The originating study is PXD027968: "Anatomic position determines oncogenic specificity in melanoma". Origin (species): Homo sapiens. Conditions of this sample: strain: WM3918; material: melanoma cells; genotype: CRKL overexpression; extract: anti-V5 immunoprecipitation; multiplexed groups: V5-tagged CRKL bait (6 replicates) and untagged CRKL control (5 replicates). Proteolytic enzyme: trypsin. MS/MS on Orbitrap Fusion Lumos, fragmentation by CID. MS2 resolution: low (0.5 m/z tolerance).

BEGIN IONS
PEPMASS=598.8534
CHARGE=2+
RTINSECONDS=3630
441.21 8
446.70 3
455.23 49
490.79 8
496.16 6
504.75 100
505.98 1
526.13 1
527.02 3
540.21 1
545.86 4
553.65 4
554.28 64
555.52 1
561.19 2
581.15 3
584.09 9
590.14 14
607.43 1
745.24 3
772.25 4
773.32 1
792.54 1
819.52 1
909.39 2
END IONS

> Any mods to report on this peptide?
Yes, the following: a TMT 6/10/11-plex tag on the N-terminus.

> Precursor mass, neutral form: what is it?
The value is 1195.692 Da, the product of (m/z − 1.00728) and 2.

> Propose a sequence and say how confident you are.
(+229.16)-IFAPNHVVA
Confidence in the match: fairly confident

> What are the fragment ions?
b5 (772.25), b6 (909.39), b6++ (455.23), b7++ (504.75), b8++ (554.28), b5 isotope (773.32)